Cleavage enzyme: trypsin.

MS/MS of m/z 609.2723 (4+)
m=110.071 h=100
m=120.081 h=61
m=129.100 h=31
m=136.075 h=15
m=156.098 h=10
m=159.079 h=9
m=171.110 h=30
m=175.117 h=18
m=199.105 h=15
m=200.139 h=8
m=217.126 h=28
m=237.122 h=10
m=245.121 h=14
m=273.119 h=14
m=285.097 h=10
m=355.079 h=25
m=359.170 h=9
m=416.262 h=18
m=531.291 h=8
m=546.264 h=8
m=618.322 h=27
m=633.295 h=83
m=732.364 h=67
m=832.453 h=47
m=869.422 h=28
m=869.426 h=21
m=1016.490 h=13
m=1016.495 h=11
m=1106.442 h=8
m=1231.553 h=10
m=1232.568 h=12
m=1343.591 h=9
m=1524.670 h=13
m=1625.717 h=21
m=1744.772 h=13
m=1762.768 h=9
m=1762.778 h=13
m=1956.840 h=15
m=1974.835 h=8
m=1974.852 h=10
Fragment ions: immonium H 110.071; y5+ 633.295; y6+ 732.364; immonium F 120.081; a2+ 171.110; y7+ 869.422; y13+ 1625.717; y1+ 175.117; y16-H2O+ 1956.840; b2+ 199.105; immonium Y 136.075; y14+ 1762.778; y12+ 1524.670; y8+ 1016.490; y14-H2O+ 1744.772; y10+ 1232.568; y16+ 1974.852; PFN internal 359.170; y11-H2O+ 1343.591; y4+ 546.264
Match: TPFNPN(deam)HTYESEFHVSQNER, probability 60%; alternatively TPFN(deam)PNHTYESEFHVSQNER, probability 35%
The doubt is over which residue is modified.
Neutral mass: 2433.060 Da